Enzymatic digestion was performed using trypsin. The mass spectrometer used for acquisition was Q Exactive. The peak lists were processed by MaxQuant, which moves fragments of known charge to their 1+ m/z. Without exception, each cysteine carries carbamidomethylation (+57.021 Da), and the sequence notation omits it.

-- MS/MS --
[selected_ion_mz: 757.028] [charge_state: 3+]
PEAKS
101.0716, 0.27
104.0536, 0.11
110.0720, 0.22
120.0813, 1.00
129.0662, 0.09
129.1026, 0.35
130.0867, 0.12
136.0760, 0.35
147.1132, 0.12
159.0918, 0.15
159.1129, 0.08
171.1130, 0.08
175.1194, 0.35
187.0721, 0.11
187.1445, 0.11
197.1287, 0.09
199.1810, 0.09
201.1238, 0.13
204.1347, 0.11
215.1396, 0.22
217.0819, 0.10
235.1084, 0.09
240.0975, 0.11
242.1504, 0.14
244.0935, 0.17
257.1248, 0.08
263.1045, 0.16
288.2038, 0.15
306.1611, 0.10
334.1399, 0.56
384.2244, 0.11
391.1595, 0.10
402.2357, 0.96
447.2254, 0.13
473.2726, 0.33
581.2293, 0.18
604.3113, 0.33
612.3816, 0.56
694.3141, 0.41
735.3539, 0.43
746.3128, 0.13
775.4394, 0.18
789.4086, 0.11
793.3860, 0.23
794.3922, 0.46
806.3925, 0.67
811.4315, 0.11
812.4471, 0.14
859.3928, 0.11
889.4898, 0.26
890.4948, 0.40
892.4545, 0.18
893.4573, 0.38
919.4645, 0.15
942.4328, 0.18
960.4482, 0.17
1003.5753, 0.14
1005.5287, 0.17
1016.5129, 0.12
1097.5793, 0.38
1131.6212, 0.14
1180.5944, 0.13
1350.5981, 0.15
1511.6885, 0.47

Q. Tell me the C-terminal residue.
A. Lysine (K).

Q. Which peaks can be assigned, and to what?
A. 101.07 -> immonium Q; 104.05 -> immonium M; 120.08 -> immonium F; 129.10 -> y1-H2O+; 130.09 -> y1-NH3+; 147.11 -> y1+; 187.14 -> a2+; 197.13 -> b2-H2O+; 204.13 -> y2+; 215.14 -> b2+; 244.09 -> internal-GGE; 384.22 -> y4-H2O+; 391.16 -> internal-FDQ; 402.24 -> y4+; 473.27 -> y5+; 604.31 -> y6+; 735.35 -> y7+; 746.31 -> b8+; 806.39 -> y8+; 859.39 -> b9+; 942.43 -> b10-H2O+; 960.45 -> b10+; 1350.60 -> b13+

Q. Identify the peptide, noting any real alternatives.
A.
1) ITGAGGECLTFDQLAMMAPTGK, 99%